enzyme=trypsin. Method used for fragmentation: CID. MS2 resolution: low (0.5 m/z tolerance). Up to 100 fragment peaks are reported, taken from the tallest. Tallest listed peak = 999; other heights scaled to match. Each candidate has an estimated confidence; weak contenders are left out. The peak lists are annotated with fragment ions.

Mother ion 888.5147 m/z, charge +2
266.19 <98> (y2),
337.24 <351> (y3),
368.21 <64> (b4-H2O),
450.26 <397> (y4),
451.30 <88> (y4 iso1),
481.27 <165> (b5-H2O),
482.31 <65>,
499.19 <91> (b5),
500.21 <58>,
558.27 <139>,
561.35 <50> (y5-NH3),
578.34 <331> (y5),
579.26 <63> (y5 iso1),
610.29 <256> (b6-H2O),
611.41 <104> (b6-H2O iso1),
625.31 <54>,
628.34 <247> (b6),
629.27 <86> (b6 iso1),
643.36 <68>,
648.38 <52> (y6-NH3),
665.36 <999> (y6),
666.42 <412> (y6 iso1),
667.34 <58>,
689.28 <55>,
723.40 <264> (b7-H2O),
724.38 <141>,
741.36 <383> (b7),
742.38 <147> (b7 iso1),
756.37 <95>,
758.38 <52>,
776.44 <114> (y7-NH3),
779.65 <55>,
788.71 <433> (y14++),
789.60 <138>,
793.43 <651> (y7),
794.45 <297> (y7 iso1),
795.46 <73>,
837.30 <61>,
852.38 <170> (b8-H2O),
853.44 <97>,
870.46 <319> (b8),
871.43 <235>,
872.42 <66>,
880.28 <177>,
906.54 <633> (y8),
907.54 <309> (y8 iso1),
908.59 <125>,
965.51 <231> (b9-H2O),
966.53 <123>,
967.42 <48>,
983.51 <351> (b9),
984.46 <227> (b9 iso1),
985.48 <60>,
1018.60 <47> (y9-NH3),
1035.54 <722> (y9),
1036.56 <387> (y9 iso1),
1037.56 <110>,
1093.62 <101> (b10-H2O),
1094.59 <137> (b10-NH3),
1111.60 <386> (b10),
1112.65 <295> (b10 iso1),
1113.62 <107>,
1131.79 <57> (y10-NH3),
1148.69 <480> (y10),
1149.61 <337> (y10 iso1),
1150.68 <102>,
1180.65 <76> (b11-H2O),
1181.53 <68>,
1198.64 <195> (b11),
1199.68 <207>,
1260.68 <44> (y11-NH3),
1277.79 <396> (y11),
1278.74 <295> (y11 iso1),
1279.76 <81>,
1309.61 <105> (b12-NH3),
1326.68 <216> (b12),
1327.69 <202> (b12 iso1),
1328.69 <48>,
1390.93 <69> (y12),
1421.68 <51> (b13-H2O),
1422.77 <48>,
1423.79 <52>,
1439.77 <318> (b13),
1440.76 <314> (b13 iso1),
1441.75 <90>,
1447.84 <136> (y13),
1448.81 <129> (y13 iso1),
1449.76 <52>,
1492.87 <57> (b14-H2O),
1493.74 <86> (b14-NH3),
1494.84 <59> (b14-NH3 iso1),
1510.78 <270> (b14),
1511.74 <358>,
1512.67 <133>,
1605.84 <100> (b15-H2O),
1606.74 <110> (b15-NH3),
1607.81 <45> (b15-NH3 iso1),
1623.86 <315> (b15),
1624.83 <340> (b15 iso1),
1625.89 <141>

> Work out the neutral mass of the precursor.
1775.015 Da, which is the difference m/z − 1.00728 multiplied by 2.

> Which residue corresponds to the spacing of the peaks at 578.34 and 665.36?
The gap comes to 87.02. The residue that fits is serine (S), residue mass 87.03.

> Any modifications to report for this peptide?
Yes, as follows: a heavy SILAC label on K16.

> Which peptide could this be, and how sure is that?
TVQGLEIELQSQLALK[+6.0201] (confident)